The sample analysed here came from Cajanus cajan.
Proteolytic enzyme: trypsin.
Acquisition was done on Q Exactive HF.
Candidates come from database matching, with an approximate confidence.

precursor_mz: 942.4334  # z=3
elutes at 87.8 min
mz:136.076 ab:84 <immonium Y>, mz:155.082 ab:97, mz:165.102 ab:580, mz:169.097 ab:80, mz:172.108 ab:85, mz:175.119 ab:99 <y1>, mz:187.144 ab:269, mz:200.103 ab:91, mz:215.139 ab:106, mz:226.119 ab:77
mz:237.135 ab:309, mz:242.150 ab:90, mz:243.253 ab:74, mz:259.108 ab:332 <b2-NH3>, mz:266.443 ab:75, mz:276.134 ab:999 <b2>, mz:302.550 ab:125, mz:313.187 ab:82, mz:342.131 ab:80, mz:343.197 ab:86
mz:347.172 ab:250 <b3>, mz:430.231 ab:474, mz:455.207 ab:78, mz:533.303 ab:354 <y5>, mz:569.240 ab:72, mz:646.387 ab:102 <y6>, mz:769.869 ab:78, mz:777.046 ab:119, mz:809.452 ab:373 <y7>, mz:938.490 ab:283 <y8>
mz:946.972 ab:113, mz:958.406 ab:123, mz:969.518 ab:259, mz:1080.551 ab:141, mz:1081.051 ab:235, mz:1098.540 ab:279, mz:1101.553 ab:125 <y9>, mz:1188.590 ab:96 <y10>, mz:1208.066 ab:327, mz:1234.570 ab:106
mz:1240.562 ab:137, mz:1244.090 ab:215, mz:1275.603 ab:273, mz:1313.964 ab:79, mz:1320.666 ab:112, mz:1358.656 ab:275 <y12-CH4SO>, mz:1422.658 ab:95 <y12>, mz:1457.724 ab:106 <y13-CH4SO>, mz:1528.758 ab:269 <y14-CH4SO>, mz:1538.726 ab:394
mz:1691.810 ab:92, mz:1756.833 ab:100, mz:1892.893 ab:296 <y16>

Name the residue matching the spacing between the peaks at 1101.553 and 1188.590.
Taking the difference yields 87.037, in agreement with serine (S), residue mass 87.032.

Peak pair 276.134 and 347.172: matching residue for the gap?
Observed 71.038, residue mass 71.037, matched to alanine (A).

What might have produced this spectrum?
FQAPMEAGTHYAVM[Oxidation]SSYEYLSTGLR
Reliability: probable, 95%

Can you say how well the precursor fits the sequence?
Against the calculated m/z of 942.4352, the error is -1.9 ppm.

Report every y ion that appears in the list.
y1, y5, y6, y7, y8, y9, y10, y12 and y16.

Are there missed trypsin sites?
No, none.